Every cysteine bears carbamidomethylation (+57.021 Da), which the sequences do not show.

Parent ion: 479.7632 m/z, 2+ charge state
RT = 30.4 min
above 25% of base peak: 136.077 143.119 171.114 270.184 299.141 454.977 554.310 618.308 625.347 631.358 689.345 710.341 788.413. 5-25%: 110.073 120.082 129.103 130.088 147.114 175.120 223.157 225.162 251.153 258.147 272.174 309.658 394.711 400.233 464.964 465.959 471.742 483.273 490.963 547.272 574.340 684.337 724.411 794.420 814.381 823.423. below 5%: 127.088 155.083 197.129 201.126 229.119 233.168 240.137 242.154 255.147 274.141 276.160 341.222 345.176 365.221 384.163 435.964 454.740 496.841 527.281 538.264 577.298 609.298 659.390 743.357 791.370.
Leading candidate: GLVAAM(ox)QPR
Conf.: almost certain, 99%
Competing matches: none found
Intensity explained: 49%; Neutral mass: 957.512 Da; Order not shown by the fragments: G1-L2
Peaks accounted for: y6 689.345; y5 618.308; y6-CH4SO 625.347; a2 143.119; b2 171.114; y7 788.413; b3 270.184; y5-CH4SO 554.310; y4 547.272; y7++ 394.711; y2 272.174; y4-CH4SO 483.273; y3 400.233; y1 175.120; y5++ 309.658; y2-NH3 255.147; y6++ 345.176; b4 341.222; y4++ 274.141; internal VAA 242.154

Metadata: Material from Homo sapiens was analysed. Fragmentation was carried out by HCD.